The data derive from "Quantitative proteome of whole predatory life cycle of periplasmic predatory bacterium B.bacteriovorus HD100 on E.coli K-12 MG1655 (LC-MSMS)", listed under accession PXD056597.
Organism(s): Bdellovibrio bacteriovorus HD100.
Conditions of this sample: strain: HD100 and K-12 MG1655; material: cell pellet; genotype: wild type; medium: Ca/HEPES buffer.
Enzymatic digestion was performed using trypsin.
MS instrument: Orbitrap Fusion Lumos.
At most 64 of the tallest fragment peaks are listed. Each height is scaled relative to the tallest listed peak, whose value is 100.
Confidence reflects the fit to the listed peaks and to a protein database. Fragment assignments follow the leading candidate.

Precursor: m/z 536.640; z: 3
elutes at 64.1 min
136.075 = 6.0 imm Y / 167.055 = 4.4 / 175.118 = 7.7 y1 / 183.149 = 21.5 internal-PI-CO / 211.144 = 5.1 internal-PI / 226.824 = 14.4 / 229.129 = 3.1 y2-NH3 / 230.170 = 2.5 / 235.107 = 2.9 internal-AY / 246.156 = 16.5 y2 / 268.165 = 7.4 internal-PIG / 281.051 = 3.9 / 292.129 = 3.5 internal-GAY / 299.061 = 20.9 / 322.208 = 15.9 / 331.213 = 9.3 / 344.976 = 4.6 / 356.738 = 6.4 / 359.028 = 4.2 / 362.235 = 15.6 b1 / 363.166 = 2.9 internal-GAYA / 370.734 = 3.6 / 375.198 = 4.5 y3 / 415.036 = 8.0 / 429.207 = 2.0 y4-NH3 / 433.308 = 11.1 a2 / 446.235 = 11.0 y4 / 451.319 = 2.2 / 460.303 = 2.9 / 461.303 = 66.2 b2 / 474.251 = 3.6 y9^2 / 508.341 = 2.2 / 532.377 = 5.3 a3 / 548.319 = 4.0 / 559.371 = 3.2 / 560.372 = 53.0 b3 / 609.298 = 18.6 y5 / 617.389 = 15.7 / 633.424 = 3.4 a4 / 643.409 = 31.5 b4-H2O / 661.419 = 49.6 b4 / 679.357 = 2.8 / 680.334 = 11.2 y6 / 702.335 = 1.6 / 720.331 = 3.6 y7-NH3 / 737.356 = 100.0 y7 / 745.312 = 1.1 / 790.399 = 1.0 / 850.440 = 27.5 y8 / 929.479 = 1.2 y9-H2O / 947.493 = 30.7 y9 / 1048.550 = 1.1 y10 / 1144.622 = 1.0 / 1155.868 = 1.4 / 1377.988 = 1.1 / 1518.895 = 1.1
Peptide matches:
* (+304.21)-GVVTPIGAYAEAR | almost certain
Modifications: a TMTpro tag on the N-terminus | Formula: C66[13C]7H119N17[15N]2O21 | Theoretical neutral mass: 1606.9003 Da | Bonds covered: 12 of 12 | Organism: Bdellovibrio bacteriovorus | Precursor neutral mass: 1606.898 Da